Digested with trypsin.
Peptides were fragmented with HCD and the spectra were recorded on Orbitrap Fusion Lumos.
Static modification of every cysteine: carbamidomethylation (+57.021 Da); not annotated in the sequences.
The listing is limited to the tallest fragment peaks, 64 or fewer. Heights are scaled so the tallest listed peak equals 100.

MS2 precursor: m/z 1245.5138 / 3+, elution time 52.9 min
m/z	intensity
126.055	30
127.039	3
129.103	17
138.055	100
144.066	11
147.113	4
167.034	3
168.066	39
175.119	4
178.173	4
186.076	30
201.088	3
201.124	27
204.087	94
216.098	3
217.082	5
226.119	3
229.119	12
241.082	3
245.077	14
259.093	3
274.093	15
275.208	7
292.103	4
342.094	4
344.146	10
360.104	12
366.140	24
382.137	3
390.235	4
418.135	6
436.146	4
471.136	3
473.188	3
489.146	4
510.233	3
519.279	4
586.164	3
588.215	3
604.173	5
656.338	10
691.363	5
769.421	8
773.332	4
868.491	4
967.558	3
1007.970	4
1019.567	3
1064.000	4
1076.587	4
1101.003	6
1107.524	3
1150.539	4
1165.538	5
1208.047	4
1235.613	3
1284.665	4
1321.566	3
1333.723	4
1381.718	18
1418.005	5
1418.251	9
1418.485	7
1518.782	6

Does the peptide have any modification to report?
No, none to report.

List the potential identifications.
#1 DLDEDEDEDEDDVGEHEDDHPGMEVVLHEDKK | 0.99

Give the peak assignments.
147.113 = y1; 275.208 = y2; 390.235 = y3; 519.279 = y4; 656.338 = y5; 769.421 = y6; 868.491 = y7; 967.558 = y8; 1284.665 = y11; 1381.718 = y12; 691.363 = y12(2+); 1518.782 = y13; 1007.970 = y17(2+); 1101.003 = y19(2+); 1150.539 = y20(2+); 1208.047 = y21(2+); 229.119 = b2; 344.146 = b3; 473.188 = b4; 588.215 = b5; 129.103 = y1-18; 1321.566 = y23-17(2+); 201.124 = a2; 342.094 = int. DED-18; 360.104 = int. DED; 382.137 = int. HED; 489.146 = int. DEDE; 510.233 = int. HEDK

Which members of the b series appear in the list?
b2, b3, b4 and b5.